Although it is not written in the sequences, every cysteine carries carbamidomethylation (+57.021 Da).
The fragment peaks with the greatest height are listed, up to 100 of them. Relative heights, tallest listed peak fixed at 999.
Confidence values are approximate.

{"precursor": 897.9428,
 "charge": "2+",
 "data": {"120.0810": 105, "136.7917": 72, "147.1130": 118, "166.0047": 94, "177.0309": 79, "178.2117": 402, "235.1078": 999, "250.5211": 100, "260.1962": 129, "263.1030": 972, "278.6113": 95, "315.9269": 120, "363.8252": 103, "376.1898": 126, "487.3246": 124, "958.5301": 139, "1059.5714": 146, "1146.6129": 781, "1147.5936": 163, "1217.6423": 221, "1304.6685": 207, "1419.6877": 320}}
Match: DFIDSASTDDQLQVLK (high)
Mods: none; Calculated monoisotopic mass: 1793.8683 Da; Error: +1.5 ppm; Protein: tRNA (32-2'-O)-methyltransferase regulator THADA (LOC113495912, A0A7E5VR07); Observed mass: 1793.871 Da; Order not shown by the fragments: D1-F2, D9-L12, Q13-V14
Explained peaks: {"147.1130": "y1", "260.1962": "y2", "487.3246": "y4", "958.5301": "y8", "1059.5714": "y9", "1146.6129": "y10", "1217.6423": "y11", "1304.6685": "y12", "1419.6877": "y13", "263.1030": "b2", "376.1898": "b3", "235.1078": "a2", "120.0810": "imm F"}

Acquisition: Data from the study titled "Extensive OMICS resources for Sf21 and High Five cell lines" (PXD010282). The study's record names Spodoptera frugiperda and Trichoplusia ni. Sample conditions: strain: High Five; material: cells; extract: tryptic peptides, high pH reversed-phase prefractionated; method: MaxQuant Andromeda peak list, HCD FTMS. Proteins were subjected to digestion with trypsin. The peak lists were processed by MaxQuant, which moves fragments of known charge to their 1+ m/z.